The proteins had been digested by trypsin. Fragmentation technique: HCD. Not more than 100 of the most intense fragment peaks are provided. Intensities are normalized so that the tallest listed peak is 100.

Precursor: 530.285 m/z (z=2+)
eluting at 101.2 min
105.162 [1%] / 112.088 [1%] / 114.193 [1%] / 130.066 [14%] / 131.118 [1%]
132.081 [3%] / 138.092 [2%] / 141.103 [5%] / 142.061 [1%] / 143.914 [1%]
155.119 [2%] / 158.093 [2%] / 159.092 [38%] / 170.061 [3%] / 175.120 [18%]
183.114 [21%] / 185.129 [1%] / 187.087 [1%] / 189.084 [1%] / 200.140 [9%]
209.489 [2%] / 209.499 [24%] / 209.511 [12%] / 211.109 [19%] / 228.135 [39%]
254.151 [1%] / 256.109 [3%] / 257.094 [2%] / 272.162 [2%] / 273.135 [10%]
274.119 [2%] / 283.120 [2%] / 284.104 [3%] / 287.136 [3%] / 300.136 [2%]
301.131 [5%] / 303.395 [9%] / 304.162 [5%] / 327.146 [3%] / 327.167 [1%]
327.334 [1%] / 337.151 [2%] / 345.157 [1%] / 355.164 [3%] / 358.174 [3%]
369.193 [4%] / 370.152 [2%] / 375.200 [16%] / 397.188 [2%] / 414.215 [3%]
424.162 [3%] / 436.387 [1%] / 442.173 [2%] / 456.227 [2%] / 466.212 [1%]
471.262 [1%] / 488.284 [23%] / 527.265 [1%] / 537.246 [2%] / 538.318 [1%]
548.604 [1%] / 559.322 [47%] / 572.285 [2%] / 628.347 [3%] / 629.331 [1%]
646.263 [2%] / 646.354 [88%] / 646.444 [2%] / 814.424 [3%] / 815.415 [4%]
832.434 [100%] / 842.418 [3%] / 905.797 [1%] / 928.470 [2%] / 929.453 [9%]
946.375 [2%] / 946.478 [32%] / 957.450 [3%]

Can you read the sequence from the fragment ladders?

With m/z 530.285 and charge 2+, the precursor has a neutral mass of 1058.555 Da.

y ions: C-terminus first, starting mass water plus a proton (19.018):
y1 175.120: +156.102 = R
y2 304.162: +129.042 = E
y3 375.200: +71.038 = A
y4 488.284: +113.084 = L/I
y5 559.322: +71.038 = A
y6 646.354: +87.032 = S
y7 832.434: +186.080 = W
y8 946.478: +114.044 = N
End of the y ladder to MH+: 113.08 = L/I

The b-ion series, read from the N-terminus, with a start of 1.007 (one proton):
b2 228.135: +227.128 = a mass that would fit A + R, or L/I + N, or Q + V
b3 414.215: +186.080 = W
b5 572.285: +158.070 = a mass that would fit A + S, or G + T

The matching sequence is INWSALAER, which has a calculated mass of 1058.551 Da. Telling L from I takes more than these masses.

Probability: 0.99
Peak labels:
112.09,Imm-R-17
158.09,y1-17
159.09,Imm-W
175.12,y1
185.13,int AL
200.14,a2
211.11,b2-17
228.14,b2
254.15,int SAL-18
256.11,int WS-18
272.16,int SAL
273.14,int NW-28
274.12,int WS
287.14,y2-17
301.13,int NW
304.16,y2
327.15,int WSA-18
345.16,int WSA
358.17,y3-17
375.20,y3
397.19,b3-17
414.22,b3
471.26,y4-17
488.28,y4
559.32,y5
572.29,b5
628.35,y6-18
629.33,y6-17
646.35,y6
814.42,y7-18
815.42,y7-17
832.43,y7
928.47,y8-18
929.45,y8-17
946.48,y8